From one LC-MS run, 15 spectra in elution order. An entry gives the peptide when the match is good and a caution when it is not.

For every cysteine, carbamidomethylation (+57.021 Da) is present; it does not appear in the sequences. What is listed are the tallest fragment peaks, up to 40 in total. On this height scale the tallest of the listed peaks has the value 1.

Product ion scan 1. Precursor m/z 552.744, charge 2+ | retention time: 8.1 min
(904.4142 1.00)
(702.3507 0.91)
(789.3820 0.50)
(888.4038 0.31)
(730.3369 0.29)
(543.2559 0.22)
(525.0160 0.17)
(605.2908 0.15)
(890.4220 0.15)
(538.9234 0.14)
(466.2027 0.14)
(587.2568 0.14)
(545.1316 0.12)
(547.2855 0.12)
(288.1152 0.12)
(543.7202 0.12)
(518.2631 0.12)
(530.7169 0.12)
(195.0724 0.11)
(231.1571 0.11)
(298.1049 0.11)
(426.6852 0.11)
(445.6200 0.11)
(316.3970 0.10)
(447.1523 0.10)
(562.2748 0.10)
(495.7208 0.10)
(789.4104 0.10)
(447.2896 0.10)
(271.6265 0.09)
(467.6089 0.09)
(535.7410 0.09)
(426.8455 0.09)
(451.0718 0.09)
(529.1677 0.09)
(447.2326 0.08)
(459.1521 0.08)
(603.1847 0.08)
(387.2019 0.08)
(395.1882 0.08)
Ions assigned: 518.26 = y5; 730.34 = y7 +PD; 888.40 = y9 +AS; 288.12 = b3 +SEA
Hits:
1. SEASPDDQGAK	very likely, 90%

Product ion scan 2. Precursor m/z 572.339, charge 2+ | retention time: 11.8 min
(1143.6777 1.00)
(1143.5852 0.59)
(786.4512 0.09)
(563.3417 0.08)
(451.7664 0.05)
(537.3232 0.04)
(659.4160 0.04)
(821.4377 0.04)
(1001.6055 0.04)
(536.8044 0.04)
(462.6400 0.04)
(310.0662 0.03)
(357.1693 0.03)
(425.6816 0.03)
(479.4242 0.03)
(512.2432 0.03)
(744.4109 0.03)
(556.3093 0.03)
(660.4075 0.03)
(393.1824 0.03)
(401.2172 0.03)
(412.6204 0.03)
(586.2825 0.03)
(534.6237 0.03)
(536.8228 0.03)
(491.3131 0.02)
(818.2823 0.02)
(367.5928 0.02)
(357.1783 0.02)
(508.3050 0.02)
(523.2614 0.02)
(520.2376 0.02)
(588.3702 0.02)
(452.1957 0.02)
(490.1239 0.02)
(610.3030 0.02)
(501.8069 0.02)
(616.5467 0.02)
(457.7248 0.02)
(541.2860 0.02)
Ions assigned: 588.37 = y5; 659.42 = y6 +A; 451.77 = y8^2 +DK; 1001.61 = y9 +V; 536.82 = y10^2 +A; 357.18 = b4; 556.31 = b6 +KA; 563.34 = precursor-18^2; 1143.68 = precursor
Hits:
1. AAVDKAIEKAK	very likely, 90%

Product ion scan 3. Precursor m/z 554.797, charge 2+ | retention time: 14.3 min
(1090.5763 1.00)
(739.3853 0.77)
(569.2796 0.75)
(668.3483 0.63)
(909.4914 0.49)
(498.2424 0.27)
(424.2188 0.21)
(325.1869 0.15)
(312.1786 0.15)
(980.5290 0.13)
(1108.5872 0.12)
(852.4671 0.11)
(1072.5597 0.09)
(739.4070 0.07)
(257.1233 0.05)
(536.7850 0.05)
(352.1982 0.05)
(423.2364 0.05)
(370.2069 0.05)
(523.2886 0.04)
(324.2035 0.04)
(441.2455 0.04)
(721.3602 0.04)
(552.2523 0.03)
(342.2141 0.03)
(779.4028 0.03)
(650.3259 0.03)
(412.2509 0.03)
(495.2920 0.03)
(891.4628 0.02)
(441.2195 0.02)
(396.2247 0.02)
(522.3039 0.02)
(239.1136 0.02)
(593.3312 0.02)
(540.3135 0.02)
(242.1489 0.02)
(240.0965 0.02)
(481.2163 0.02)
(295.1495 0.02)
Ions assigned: 312.18 = y2 +HR; 441.22 = y3 +E; 498.24 = y4 +G; 569.28 = y5 +A; 668.35 = y6 +V; 739.39 = y7 +A; 852.47 = y8 +L; 909.49 = y9 +G; 980.53 = y10 +A; 257.12 = b3 +QAG; 370.21 = b4 +L; 441.25 = b5 +A; 540.31 = b6 +V; 295.15 = y2-17; 481.22 = y4-17; 552.25 = y5-17; 239.11 = b3-18; 240.10 = b3-17; 352.20 = b4-18; 423.24 = b5-18; 424.22 = b5-17; 522.30 = b6-18; 523.29 = b6-17; 779.40 = b9-18; 342.21 = a4; 1108.59 = precursor; 242.15 = internal AGL
Hits:
1. QAGLAVAGEHR	near certain, 99%

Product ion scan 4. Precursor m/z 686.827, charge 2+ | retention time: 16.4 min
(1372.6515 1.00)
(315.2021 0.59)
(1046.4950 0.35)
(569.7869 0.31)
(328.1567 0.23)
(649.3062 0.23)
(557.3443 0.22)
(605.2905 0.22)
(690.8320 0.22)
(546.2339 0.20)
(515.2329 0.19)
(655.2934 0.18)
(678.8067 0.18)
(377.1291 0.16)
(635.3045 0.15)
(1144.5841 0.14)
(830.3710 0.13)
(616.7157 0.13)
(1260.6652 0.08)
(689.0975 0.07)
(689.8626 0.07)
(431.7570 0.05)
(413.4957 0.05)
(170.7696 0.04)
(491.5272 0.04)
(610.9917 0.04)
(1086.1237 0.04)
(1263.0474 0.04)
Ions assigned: 315.20 = y3 +PAK; 1144.58 = y10; 328.16 = b3 +NNV; 1372.65 = precursor
Hits:
1. NNVGEWKDDPAK	very likely, 90%

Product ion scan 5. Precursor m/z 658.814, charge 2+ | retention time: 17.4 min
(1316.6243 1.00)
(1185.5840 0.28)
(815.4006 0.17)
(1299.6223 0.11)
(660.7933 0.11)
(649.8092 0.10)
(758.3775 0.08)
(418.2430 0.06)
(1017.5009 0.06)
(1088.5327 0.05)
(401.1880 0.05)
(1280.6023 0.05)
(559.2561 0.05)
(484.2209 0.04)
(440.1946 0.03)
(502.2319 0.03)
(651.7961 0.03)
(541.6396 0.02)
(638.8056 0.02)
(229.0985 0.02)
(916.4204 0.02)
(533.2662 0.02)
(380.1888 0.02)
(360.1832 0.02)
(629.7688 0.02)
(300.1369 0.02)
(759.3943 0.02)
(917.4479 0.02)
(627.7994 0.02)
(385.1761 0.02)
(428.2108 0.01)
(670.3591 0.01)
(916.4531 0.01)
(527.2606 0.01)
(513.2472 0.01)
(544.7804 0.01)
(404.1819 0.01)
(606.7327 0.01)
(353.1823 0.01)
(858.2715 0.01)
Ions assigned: 418.24 = y4; 533.27 = y5 +D; 758.38 = y7 +PQ; 815.40 = y8 +G; 916.45 = y9 +T; 1017.50 = y10 +T; 1088.53 = y11 +A; 544.78 = y11^2; 1185.58 = y12 +P; 229.10 = b2 +MP; 300.14 = b3 +A; 401.19 = b4 +T; 502.23 = b5 +T; 559.26 = b6 +G; 484.22 = b5-18; 649.81 = precursor-18^2; 1316.62 = precursor; 428.21 = internal PATTG
Hits:
1. MPATTGPQDVSGR	near certain, 99%

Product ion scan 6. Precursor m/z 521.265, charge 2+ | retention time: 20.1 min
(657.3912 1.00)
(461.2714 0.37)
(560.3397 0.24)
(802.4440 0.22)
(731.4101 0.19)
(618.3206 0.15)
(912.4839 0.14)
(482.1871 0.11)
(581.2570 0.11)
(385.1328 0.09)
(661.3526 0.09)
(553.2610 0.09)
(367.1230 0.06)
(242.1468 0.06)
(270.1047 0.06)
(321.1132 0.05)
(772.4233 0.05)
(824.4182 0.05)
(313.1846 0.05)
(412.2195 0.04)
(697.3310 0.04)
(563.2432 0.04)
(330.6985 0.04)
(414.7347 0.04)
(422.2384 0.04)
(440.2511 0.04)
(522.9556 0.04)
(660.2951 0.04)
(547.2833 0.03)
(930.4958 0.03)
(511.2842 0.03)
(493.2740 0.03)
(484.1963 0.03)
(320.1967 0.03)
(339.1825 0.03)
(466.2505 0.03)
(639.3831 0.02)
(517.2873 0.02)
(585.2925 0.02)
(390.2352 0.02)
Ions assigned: 390.24 = y4; 461.27 = y5 +A; 560.34 = y6 +V; 657.39 = y7 +P; 772.42 = y8 +D; 930.50 = y10 +AS; 270.10 = b3 +[-17.0265]-QAS; 385.13 = b4 +D; 482.19 = b5 +P; 581.26 = b6 +V; 639.38 = y7-18; 320.20 = y7-18^2; 912.48 = y10-18; 367.12 = b4-18; 563.24 = b6-18; 553.26 = a6; 440.25 = internal PVATA; 511.28 = internal PVATAA
Hits:
1. [-17.0265]-QASDPVATAAK	near certain, 99%

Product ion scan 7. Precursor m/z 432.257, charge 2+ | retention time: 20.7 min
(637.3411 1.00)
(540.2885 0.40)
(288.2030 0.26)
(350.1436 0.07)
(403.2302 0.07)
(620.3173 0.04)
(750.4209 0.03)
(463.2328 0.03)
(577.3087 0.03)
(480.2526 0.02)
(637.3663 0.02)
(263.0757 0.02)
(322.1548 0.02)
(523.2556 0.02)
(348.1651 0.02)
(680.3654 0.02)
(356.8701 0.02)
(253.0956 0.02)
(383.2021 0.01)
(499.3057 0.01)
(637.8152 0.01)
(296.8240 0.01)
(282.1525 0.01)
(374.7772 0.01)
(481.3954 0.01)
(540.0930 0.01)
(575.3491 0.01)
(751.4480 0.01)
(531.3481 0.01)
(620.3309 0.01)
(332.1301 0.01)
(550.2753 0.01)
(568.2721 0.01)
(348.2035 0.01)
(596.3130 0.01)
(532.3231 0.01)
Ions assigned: 288.20 = y2 +LR; 403.23 = y3 +D; 540.29 = y4 +H; 637.34 = y5 +P; 750.42 = y6 +L; 620.32 = y5-17; 348.20 = internal LPH; 350.14 = internal PHD; 463.23 = internal LPHD
Hits:
1. LLPHDLR	near certain, 99%

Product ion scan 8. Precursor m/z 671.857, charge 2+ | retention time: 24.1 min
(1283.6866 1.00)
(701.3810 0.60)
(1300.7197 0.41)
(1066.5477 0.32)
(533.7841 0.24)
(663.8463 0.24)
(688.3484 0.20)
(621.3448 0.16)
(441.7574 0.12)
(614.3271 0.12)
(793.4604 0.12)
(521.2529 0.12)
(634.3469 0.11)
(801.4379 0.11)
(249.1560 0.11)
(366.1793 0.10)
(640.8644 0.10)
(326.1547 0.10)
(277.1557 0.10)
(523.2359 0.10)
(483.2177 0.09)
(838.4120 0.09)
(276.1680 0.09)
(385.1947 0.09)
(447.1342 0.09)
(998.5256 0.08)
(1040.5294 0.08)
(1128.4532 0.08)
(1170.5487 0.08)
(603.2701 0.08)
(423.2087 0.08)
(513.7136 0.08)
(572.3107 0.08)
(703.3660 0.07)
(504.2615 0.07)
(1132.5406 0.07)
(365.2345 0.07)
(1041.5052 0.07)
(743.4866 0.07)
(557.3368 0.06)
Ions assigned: 701.38 = y7; 1066.55 = y10 +LDH; 533.78 = y10^2; 277.16 = b2 +YI; 249.16 = a2; 366.18 = internal LDH
Hits:
1. YILDHPETVAGK	toss-up, 60%

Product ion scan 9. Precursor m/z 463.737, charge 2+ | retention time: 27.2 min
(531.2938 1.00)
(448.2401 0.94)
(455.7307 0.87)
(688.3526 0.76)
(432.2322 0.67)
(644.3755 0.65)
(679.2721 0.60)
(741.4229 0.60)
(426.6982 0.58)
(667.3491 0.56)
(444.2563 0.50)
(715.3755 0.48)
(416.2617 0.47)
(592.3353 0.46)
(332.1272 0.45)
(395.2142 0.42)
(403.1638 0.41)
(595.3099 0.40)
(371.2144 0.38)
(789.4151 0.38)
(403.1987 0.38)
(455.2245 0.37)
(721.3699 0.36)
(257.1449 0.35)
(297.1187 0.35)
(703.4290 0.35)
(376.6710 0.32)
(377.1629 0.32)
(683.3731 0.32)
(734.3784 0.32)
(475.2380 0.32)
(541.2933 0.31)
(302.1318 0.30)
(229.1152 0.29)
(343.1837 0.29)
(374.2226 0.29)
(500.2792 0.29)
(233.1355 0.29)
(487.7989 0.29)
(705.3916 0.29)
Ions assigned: 448.24 = y4; 595.31 = y5 +F; 233.14 = a2; 455.22 = precursor-17^2
Hits:
1. M[+15.9949]LAFDSVK	very likely, 90%

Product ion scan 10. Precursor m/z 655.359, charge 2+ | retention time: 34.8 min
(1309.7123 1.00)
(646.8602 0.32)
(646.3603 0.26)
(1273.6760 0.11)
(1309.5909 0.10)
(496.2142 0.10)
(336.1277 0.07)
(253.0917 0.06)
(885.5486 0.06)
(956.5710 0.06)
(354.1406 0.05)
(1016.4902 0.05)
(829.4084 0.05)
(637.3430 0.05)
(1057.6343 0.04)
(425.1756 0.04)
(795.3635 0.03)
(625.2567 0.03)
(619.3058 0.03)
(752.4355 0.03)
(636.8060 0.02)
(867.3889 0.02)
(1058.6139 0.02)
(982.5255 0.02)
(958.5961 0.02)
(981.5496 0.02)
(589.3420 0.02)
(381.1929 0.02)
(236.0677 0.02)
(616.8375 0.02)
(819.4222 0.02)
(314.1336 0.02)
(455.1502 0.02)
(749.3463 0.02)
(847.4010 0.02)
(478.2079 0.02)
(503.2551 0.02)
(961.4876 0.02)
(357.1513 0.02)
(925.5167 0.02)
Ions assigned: 885.55 = y9; 956.57 = y10 +A; 1057.63 = y11 +T; 253.09 = b2 +DH; 354.14 = b3 +T; 425.18 = b4 +A; 496.21 = b5 +A; 625.26 = b6 +E; 795.36 = b8 +LG; 589.34 = y12-17^2; 336.13 = b3-18; 478.21 = b5-18; 961.49 = b10-18; 646.36 = precursor-18^2; 1309.71 = precursor; 646.86 = precursor-18^2+i
Hits:
1. DHTAAELGALALK	near certain, 99%

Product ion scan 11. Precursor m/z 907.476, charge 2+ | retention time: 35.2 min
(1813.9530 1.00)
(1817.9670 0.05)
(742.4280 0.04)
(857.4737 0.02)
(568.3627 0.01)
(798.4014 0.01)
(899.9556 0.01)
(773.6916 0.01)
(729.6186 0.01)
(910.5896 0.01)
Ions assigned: 742.43 = y7; 857.47 = y8 +D; 1813.95 = precursor
Hits:
1. VAAPGVTVFDDGSIPGRR	toss-up, 60%

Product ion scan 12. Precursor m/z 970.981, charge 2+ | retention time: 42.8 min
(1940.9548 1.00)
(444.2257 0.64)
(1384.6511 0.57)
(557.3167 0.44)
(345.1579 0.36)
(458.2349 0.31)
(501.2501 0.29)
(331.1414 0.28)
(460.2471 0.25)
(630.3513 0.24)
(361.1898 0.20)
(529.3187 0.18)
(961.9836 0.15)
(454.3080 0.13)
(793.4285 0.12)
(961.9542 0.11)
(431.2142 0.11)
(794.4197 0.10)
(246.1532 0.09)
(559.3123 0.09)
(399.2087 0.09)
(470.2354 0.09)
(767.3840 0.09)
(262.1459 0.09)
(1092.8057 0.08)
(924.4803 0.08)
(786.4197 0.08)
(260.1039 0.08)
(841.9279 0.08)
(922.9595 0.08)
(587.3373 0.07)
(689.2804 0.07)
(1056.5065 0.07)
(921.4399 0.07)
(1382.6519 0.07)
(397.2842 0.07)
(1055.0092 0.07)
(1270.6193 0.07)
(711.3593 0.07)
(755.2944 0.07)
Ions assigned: 246.15 = y2 +AR; 361.19 = y3 +D; 460.25 = y4 +V; 559.31 = y5 +V; 630.35 = y6 +A; 793.43 = y7 +Y; 1270.62 = y12; 1384.65 = y14 +GG; 921.44 = y18^2; 260.10 = b2 +VC; 331.14 = b3 +A; 444.23 = b4 +L; 557.32 = b5 +L; 1382.65 = b14; 767.38 = b9-18; 961.98 = precursor-18^2; 1940.95 = precursor; 345.16 = internal CAL
Hits:
1. VCALLGGGGYAEYAVVDAR	near certain, 99%

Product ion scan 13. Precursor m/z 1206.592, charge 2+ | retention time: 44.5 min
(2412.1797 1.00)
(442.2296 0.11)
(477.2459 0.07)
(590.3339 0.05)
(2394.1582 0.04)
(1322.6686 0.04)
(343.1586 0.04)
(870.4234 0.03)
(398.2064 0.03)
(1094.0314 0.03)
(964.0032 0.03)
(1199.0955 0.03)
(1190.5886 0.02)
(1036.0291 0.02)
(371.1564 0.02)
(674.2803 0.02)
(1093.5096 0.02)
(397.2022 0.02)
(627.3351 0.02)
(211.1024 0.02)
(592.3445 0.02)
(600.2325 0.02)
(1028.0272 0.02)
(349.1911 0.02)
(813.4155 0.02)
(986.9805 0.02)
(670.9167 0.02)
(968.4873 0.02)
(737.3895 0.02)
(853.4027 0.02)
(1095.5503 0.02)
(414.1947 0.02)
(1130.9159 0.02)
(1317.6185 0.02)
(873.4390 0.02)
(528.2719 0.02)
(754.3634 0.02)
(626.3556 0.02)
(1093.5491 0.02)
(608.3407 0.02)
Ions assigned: 349.19 = y3 +MAK; 477.25 = y4 +Q; 590.33 = y5 +I; 1095.55 = y9; 1322.67 = y11 +VQ; 343.16 = b3 +VQD; 442.23 = b4 +V; 626.36 = b6 +LA; 870.42 = b8 +ED; 1317.62 = b12; 608.34 = b6-18; 737.39 = b7-18; 853.40 = b8-17; 2412.18 = precursor
Hits:
1. VQDVLAEDGYVQQDYVIQMAK	very likely, 90%

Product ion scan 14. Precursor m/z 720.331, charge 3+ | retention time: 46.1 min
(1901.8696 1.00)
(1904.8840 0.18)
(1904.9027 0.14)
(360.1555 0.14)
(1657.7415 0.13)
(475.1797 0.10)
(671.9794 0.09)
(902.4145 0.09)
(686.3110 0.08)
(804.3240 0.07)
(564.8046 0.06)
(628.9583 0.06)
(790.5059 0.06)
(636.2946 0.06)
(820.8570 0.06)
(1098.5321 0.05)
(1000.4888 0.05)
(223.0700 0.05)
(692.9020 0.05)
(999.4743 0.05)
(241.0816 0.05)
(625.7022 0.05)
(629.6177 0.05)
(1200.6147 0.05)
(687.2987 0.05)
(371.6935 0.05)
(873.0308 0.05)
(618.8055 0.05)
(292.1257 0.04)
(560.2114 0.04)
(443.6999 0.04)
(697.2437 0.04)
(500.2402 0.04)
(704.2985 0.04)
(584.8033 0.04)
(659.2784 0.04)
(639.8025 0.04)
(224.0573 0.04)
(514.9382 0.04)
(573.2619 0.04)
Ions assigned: 686.31 = y5; 999.47 = y8 +VVD; 500.24 = y8^2; 1098.53 = y9 +V; 1657.74 = y14; 1901.87 = y16 +PF; 820.86 = y14-17^2; 241.08 = b2-17; 360.16 = internal PFD
Hits:
1. EQPFDDVETVVVDNMHER	very likely, 90%

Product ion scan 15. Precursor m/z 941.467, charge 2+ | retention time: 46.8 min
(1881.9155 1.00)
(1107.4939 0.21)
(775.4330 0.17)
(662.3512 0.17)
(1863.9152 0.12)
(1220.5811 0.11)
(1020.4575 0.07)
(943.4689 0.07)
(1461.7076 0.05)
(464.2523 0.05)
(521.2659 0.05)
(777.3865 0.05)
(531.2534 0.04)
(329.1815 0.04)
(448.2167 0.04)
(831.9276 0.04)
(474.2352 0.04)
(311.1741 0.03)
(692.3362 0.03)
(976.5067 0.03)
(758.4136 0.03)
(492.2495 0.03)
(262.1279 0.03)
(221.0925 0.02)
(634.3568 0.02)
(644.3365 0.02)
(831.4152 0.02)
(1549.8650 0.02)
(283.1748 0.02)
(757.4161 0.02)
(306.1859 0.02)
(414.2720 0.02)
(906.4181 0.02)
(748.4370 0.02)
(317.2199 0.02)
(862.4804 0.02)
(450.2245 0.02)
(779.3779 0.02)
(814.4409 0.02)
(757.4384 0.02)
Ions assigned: 448.22 = y3 +WDK; 777.39 = y6 +SEL; 906.42 = y7 +E; 1020.46 = y8 +N; 1107.49 = y9 +S; 1220.58 = y10 +I; 1461.71 = y13 +AGL; 831.42 = y15^2 +LS; 221.09 = b2 +YG; 492.25 = b5 +LSA; 662.35 = b7 +GL; 775.43 = b8 +I; 862.48 = b9 +S; 976.51 = b10 +N; 474.24 = b5-18; 531.25 = b6-18; 644.34 = b7-18; 757.42 = b8-18; 306.19 = a3; 464.25 = a5; 634.36 = a7; 1881.92 = precursor; 329.18 = internal GLSA
Hits:
1. YGLSAGLISNESELWDK	near certain, 99%

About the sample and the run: Organism: Caulobacter vibrioides NA1000. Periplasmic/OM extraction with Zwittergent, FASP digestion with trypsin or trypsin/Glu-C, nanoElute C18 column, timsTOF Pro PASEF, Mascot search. Recorded for this sample: strain: NA1000; medium: PYE. The protease here was trypsin. What were the spectra measured on? timsTOF Pro.